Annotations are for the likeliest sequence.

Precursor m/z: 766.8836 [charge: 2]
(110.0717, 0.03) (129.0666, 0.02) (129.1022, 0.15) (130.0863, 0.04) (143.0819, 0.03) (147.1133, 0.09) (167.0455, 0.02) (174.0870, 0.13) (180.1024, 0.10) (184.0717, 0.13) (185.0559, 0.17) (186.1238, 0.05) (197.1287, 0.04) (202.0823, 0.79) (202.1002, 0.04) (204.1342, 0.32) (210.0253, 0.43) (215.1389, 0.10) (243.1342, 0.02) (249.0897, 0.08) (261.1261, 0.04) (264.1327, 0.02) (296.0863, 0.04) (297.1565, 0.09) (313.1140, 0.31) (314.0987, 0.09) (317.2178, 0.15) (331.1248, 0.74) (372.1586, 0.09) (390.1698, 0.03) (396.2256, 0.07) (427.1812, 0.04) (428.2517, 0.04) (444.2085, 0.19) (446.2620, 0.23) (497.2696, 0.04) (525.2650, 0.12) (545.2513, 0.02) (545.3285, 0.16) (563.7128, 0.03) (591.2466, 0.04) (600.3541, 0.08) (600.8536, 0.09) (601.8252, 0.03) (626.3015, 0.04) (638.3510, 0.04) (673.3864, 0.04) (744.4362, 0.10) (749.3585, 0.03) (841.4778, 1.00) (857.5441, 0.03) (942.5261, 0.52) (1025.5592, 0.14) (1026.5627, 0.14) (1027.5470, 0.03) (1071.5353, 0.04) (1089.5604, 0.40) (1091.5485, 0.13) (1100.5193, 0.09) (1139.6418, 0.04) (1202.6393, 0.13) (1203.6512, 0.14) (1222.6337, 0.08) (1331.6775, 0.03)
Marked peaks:
129.1022 → y1-H2O
130.0863 → y1-NH3
147.1133 → y1
174.0870 → a2
184.0717 → b2-H2O
185.0559 → b2-NH3
186.1238 → y2-H2O
202.0823 → b2
204.1342 → y2
215.1389 → internal EI-CO
243.1342 → internal EI
249.0897 → internal M[Oxidation]T
261.1261 → internal IM[Oxidation]
297.1565 → internal PAQ
313.1140 → b3-H2O
314.0987 → b3-NH3
317.2178 → y3
331.1248 → b3
372.1586 → internal EIM[Oxidation]-H2O
390.1698 → internal EIM[Oxidation]
396.2256 → internal PAQV
427.1812 → b4-NH3
428.2517 → y4-H2O
444.2085 → b4
446.2620 → y4
525.2650 → internal PAQVE
545.3285 → y5
591.2466 → b5
601.8252 → y11²⁺
638.3510 → internal PAQVEL
673.3864 → y6
841.4778 → y8
942.5261 → y9
1025.5592 → y10-CH4SO
1026.5627 → y10-CH4SO M+1
1089.5604 → y10
1202.6393 → y11
1203.6512 → y11 M+1
1331.6775 → y12
Candidate: NSEIM[Oxidation]TPAQVELGK [99%]
PTMs: oxidation on M5
Precursor error: -1.7 ppm
Explained intensity: 81%
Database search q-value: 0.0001
Observed mass: 1531.753 Da

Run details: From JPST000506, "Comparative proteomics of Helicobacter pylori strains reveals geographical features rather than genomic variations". Conditions of this sample: organism: Helicobacter pylori. The protein sample was treated with trypsin for digestion.